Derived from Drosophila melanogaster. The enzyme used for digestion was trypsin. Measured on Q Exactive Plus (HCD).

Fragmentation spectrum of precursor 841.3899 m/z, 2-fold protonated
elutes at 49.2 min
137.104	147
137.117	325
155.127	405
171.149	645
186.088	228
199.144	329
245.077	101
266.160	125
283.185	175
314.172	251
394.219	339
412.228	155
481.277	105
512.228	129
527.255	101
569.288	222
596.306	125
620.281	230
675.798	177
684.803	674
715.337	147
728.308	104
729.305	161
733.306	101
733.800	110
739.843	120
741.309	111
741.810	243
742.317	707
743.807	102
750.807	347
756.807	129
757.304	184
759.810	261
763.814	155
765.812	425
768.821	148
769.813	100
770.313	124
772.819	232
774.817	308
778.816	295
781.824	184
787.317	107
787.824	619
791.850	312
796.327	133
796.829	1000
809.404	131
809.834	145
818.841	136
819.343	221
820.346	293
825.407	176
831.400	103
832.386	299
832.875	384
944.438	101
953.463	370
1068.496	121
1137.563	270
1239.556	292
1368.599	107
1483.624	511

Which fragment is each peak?
m/z 155.127: y1 +K(+8)
m/z 512.228: y3 +C(nem)E
m/z 825.407: y5 +FR(+10)
m/z 953.463: y6 +Q
m/z 1068.496: y7 +D
m/z 1239.556: y9 +GN
m/z 620.281: y9++
m/z 1368.599: y10 +E
m/z 684.803: y10++
m/z 1483.624: y11 +D
m/z 742.317: y11++
m/z 791.850: y12++ +V
m/z 199.144: b2 +VV
m/z 314.172: b3 +D
m/z 729.305: b7
m/z 137.117: y1-H2O
m/z 266.160: y2-H2O
m/z 675.798: y10-H2O++
m/z 733.306: y11-H2O++
m/z 733.800: y11-NH3++
m/z 171.149: a2
m/z 832.386: parent-H2O++
m/z 832.875: parent-NH3++
m/z 245.077: internal-DE

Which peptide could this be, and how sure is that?
VVDEGNDQFR(+10)C(nem)EK(+8) (confidence 99%)

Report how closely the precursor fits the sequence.
The theoretical value, m/z 841.3839, yields a relative error of +7.1 ppm.

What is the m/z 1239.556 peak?
m/z 1239.556 represents y9, namely the last 9 residues (GNDQFRCEK), charge 1+.

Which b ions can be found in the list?
b2, b3 and b7.